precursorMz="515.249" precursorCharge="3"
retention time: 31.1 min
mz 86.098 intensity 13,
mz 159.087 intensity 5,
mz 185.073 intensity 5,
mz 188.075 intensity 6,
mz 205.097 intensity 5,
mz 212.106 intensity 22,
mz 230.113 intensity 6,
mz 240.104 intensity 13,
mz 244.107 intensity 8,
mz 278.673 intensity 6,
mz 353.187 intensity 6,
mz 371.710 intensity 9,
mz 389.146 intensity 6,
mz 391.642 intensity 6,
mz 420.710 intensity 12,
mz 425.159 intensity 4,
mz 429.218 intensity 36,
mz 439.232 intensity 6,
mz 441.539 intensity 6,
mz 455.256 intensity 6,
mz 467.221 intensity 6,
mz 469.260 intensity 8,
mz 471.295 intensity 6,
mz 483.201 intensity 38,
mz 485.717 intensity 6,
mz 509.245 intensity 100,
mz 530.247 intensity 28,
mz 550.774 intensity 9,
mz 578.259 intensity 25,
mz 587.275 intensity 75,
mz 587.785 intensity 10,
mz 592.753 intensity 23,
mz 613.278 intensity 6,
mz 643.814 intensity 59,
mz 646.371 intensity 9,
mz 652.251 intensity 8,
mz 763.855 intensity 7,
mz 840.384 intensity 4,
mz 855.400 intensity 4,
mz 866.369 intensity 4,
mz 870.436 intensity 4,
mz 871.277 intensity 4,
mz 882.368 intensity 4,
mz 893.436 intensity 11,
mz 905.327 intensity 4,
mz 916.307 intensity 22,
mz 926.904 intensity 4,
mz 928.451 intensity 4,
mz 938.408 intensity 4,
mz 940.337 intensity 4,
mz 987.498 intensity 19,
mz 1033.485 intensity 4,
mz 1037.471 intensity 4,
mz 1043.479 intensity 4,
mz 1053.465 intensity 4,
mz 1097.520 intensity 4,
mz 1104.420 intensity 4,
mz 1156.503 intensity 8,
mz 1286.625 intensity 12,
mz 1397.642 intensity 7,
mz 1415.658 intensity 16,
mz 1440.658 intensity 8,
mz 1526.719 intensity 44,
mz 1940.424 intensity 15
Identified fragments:
86.098: L/I immonium
205.097: y1
230.113: a2
353.187: b3-H2O
371.710: y5 2+
420.710: y6-NH3 2+
429.218: y6 2+
467.221: b4-H2O
509.245: parent-H2O 3+
530.247: y8 2+
578.259: y9-H2O 2+
587.275: y9 2+
643.814: y10 2+
1156.503: y9-NH3
1286.625: y10
1397.642: y11-H2O
1415.658: y11
Best match: QEINSDDRRPQW 99%
Calculated mass: 1542.7175 Da
Intensity explained: 51%
Bond coverage: 7 of 11
Source protein: Zinc finger protein 106 (ZNF106, Q9H2Y7)
Species: Homo sapiens
Residues the ladder does not order: S5-D6, R8-Q11

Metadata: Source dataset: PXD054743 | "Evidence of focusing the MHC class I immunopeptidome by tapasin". Sample from Homo sapiens. Sample details: strain: LCL 721.220; material: B-lymphoblast cell line; genotype: HLA-B*44:05 with tapasin; extract: MHC class I immunoaffinity purified peptides, acid eluted; fraction: 2. Digestion: none; peptides measured without protease treatment. Analysis was carried out on TripleTOF 5600.